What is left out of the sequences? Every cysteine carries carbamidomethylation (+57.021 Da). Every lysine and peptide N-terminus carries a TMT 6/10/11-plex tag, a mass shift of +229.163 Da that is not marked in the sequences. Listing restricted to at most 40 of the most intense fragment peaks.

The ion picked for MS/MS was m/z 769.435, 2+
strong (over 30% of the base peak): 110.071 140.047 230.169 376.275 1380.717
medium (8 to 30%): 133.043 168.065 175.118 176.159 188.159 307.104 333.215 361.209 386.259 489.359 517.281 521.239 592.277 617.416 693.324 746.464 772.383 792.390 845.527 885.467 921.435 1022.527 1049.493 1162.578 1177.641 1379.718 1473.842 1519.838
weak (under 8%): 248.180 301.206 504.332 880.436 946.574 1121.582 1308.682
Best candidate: MCATVEQIK (prob. 0.90)
Modified residues: only the fixed ones | Molecular formula: C60[13C]8H118N14[15N]2O19S2 | Calculated mass: 1536.8410 Da | Measured neutral mass: 1536.855 Da | Order taken from the database: none
Peaks accounted for:
mz,ion
376.275,y1
489.359,y2
617.416,y3
746.464,y4
845.527,y5
946.574,y6
1177.641,y8
361.209,b1
521.239,b2
592.277,b3
693.324,b4
792.390,b5
921.435,b6
1049.493,b7
1162.578,b8
333.215,a1
133.043,immonium C(cam)
230.169,intact tag

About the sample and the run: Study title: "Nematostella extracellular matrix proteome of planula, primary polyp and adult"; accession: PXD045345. The specimen is from Nematostella vectensis. Conditions of this sample: material: decellularized mesoglea (extracellular matrix). Cleavage enzyme: trypsin. The mass spectrometer was Q Exactive.